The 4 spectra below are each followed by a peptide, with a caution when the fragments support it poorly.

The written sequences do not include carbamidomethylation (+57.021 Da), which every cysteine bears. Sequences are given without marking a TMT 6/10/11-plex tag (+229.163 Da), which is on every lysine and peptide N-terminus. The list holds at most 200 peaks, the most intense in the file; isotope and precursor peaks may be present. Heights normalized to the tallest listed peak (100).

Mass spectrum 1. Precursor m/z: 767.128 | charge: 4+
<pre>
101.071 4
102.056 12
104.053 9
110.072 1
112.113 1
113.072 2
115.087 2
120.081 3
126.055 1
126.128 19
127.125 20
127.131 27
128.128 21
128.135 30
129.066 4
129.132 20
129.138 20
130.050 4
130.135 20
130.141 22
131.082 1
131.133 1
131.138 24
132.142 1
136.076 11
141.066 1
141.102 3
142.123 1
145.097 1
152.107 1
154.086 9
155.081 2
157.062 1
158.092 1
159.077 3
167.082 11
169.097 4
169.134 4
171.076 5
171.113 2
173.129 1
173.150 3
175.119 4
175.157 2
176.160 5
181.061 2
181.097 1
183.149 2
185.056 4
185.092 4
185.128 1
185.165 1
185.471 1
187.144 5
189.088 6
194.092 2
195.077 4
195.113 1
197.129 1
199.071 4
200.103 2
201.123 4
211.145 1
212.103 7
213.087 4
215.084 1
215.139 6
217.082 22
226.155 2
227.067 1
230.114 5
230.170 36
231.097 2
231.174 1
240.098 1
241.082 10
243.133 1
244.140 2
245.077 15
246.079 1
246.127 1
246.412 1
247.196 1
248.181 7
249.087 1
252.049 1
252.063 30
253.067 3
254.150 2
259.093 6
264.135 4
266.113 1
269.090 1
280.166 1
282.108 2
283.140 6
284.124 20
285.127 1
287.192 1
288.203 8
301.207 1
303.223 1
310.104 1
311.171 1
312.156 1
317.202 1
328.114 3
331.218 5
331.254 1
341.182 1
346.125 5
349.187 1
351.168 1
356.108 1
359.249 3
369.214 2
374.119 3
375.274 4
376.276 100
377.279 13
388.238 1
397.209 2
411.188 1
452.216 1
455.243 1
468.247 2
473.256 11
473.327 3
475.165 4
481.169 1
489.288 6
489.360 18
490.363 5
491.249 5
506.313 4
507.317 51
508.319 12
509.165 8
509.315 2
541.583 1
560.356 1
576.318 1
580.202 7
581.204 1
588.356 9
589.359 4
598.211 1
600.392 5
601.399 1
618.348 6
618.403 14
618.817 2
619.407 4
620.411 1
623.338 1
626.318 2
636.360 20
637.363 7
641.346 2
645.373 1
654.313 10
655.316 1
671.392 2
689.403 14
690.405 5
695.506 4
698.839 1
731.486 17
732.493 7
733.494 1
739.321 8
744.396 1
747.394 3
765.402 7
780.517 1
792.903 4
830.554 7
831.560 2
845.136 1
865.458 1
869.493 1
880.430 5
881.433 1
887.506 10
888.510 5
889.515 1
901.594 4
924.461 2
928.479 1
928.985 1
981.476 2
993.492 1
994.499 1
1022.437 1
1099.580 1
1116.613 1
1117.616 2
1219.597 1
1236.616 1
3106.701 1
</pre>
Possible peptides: no reliable match

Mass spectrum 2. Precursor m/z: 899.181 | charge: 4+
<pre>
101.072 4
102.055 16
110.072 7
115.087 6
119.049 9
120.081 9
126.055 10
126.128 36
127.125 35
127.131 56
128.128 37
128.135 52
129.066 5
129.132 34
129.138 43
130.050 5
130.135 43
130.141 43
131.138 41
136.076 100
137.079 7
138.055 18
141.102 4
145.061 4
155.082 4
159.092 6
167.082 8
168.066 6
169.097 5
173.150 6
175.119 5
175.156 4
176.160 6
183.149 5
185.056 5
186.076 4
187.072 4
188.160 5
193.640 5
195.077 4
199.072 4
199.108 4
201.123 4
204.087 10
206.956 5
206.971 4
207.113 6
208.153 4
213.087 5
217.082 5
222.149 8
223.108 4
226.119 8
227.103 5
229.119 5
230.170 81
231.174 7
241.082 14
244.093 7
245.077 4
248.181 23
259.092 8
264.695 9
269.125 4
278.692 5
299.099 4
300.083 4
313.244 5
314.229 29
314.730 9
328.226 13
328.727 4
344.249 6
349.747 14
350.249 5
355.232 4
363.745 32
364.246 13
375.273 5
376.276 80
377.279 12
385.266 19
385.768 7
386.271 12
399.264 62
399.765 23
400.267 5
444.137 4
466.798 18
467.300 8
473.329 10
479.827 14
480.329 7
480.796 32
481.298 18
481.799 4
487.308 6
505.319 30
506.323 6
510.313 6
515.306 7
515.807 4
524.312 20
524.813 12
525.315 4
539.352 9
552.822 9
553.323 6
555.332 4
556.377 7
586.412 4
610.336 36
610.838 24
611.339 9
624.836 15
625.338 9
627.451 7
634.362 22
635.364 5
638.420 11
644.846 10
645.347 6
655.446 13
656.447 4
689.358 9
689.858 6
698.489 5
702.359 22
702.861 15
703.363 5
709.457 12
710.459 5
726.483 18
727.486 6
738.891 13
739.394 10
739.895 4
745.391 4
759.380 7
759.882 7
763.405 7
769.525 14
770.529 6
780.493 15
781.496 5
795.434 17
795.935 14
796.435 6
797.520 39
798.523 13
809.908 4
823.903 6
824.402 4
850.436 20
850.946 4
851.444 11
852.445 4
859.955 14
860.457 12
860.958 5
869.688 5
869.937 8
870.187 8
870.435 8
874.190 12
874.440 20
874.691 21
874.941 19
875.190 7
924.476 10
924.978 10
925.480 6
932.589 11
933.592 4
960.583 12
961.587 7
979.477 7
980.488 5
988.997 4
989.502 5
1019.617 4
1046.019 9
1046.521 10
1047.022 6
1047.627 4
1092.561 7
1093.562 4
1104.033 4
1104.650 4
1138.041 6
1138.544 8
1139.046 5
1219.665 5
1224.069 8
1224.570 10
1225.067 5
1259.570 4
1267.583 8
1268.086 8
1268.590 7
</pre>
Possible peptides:
1. RGLVAAYSGDS(+79.97)DNEEELVERLESEEEK as its M+2 isotope, near certain
Protein match: RNA-binding protein 5 (RBM5, P52756) | Order not fixed by the main ion series: S11-D12
Fragment annotation: 136.076 -> imm Y, 230.170 -> tag ion, 376.276 -> y1, 399.264 -> b6^2, 127.131 -> reporter, 128.135 -> reporter, 129.138 -> reporter, 130.141 -> reporter, 130.135 -> reporter, 131.138 -> reporter, 797.520 -> b6, 128.128 -> reporter, 126.128 -> reporter, 610.336 -> b10^2, 127.125 -> reporter, 129.132 -> reporter, 363.745 -> b5^2, 480.796 -> b7^2, 505.319 -> y2, 610.838 -> b10^2 M+1, 399.765 -> b6^2 M+1, 634.362 -> y3, 702.359 -> b12-H3PO4^2, 874.691 -> parent-H3PO4^4 M+2, 850.436 -> y5, 874.440 -> parent-H3PO4^4 M+1, 524.312 -> b8^2, 874.941 -> parent-H3PO4^4 M+3, 481.298 -> b7^2 M+1, 726.483 -> b5, 795.434 -> y11^2, 102.055 -> imm E, 780.493 -> b6-NH3, 624.836 -> y8^2, 702.861 -> b12-H3PO4^2 M+1, 241.082 -> internal EE-H2O, 795.935 -> y11^2 M+1, 769.525 -> a6, 859.955 -> y12^2, 798.523 -> b6 M+1, 328.226 -> b4^2, 655.446 -> b4, 364.246 -> b5^2 M+1, 738.891 -> y10^2, 960.583 -> b7, 377.279 -> y1 M+1, 524.813 -> b8^2 M+1, 860.457 -> y12^2 M+1, 874.190 -> parent-H3PO4^4, 709.457 -> b5-NH3, 851.444 -> y5 M+1, 638.420 -> b4-NH3, 932.589 -> a7, 1046.521 -> y15^2 M+1, 924.476 -> y13^2, 644.846 -> b11-H3PO4^2, 924.978 -> y13^2 M+1, 1224.570 -> y19-H3PO4^2 M+1, 739.394 -> y10^2 M+1, 552.822 -> b9^2, 611.339 -> b10^2 M+2, 625.338 -> y8^2 M+1, 689.358 -> y9^2, 539.352 -> b3-NH3, 1046.019 -> y15^2, 1138.544 -> y17-H3PO4^2 M+1, 1268.086 -> y20-H3PO4^2 M+1, 259.092 -> internal EE, 1267.583 -> y20-H3PO4^2, 1224.069 -> y19-H3PO4^2, 222.149 -> b2^2, 137.079 -> imm Y M+1, 627.451 -> a4, 763.405 -> y4, 1092.561 -> y7, 515.306 -> b8-H2O^2, 556.377 -> b3, 759.882 -> b13-H3PO4^2 M+1, 231.174 -> tag ion M+1, 759.380 -> b13-H3PO4^2, 244.093 -> internal NE, 979.477 -> y6, 961.587 -> b7 M+1, 1268.590 -> y20-H3PO4^2 M+2, 506.323 -> y2 M+1, 823.903 -> b14-H3PO4^2, 925.480 -> y13^2 M+2, 796.435 -> y11^2 M+2, 727.486 -> b5 M+1, 689.858 -> y9^2 M+1, 770.529 -> a6 M+1, 1138.041 -> y17-H3PO4^2, 1047.022 -> y15^2 M+2, 553.323 -> b9^2 M+1, 487.308 -> y2-H2O, 645.347 -> b11-H3PO4^2 M+1, 1139.046 -> y17-H3PO4^2 M+2, 1225.067 -> y19-H3PO4^2 M+2, 781.496 -> b6-NH3 M+1, 980.488 -> y6 M+1, 703.363 -> b12-H3PO4^2 M+2, 989.502 -> y14^2 M+1, 860.958 -> y12^2 M+2, 635.364 -> y3 M+1, 400.267 -> b6^2 M+2, 698.489 -> a5, 193.640 -> b1^2, 217.082 -> internal ES, 710.459 -> b5-NH3 M+1, 1219.665 -> b10, 278.692 -> b3^2, 229.119 -> internal VE, 199.072 -> internal ES-H2O, 525.315 -> b8^2 M+2, 481.799 -> b7^2 M+2, 656.447 -> b4 M+1, 739.895 -> y10^2 M+2, 988.997 -> y14^2, 824.402 -> b14-H3PO4^2 M+1, 745.391 -> y4-H2O, 145.061 -> internal SG, 515.807 -> b8-H2O^2 M+1, 933.592 -> a7 M+1, 1093.562 -> y7 M+1, 852.445 -> y5 M+2, 355.232 -> b5-NH3^2, 201.123 -> internal VE-CO, 328.727 -> b4^2 M+1

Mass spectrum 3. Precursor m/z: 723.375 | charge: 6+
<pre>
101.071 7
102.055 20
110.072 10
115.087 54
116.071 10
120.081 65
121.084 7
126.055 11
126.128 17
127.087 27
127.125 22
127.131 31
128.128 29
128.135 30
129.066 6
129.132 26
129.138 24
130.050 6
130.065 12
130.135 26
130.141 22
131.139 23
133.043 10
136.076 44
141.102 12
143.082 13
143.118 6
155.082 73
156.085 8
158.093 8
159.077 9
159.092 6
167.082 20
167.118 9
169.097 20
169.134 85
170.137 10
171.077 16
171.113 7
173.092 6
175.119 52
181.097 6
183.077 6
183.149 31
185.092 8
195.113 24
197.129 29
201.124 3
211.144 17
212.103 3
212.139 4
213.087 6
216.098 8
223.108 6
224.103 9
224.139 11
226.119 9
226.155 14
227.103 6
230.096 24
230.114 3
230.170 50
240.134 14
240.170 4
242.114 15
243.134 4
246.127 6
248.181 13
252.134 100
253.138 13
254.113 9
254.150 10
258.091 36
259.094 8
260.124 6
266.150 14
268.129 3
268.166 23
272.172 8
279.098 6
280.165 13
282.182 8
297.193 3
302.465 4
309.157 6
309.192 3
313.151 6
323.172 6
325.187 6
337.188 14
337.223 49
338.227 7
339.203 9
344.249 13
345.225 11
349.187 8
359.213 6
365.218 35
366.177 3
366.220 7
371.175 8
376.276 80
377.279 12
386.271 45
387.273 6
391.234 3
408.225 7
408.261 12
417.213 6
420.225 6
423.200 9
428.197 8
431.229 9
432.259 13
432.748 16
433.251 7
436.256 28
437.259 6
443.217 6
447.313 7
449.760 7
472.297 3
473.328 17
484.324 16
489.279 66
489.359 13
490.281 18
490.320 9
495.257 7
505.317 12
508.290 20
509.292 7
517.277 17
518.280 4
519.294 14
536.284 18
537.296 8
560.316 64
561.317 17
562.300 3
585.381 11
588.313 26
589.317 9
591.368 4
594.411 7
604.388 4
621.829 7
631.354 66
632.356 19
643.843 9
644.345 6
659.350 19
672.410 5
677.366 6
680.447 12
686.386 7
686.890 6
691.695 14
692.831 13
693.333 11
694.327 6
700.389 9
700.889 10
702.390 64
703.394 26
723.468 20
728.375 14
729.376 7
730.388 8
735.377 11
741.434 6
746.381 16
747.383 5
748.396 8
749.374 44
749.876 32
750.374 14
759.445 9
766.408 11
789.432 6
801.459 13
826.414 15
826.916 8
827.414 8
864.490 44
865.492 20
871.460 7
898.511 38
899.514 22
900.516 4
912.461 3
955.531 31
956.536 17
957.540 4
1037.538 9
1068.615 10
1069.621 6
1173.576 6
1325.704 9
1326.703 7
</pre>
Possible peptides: unknown

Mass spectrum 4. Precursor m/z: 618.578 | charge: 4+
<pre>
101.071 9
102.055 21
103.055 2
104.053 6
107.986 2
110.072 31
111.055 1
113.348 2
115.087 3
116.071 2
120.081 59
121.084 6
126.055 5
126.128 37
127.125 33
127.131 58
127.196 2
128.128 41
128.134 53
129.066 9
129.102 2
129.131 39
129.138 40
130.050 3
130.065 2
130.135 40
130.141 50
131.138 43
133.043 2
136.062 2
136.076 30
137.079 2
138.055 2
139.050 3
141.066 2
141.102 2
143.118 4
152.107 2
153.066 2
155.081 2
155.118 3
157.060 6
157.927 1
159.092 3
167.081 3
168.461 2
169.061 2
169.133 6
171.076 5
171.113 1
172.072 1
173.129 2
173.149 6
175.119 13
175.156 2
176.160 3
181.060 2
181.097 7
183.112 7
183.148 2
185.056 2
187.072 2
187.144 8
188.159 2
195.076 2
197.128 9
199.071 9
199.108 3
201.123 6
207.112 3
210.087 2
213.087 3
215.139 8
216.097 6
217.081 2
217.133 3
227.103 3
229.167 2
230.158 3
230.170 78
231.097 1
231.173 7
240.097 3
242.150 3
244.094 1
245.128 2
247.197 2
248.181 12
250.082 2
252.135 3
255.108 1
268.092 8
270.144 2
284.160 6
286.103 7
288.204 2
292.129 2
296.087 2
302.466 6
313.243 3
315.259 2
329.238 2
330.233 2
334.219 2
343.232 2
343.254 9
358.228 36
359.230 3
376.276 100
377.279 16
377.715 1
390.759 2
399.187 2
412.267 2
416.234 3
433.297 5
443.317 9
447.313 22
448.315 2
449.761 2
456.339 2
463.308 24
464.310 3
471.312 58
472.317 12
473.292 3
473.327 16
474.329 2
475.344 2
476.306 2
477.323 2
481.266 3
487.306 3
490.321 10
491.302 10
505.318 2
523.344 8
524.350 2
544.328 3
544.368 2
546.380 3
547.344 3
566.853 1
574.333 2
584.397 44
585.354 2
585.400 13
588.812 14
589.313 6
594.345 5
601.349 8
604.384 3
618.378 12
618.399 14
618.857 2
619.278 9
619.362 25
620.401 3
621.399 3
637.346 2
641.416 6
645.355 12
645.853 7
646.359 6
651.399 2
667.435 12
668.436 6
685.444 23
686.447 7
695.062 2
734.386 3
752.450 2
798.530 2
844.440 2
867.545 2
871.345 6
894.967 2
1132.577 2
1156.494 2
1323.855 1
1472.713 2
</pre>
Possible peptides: not identified

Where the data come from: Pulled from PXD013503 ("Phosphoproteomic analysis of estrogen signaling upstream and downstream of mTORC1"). The biological source of the sample is Homo sapiens. Note that the instrument was Q Exactive.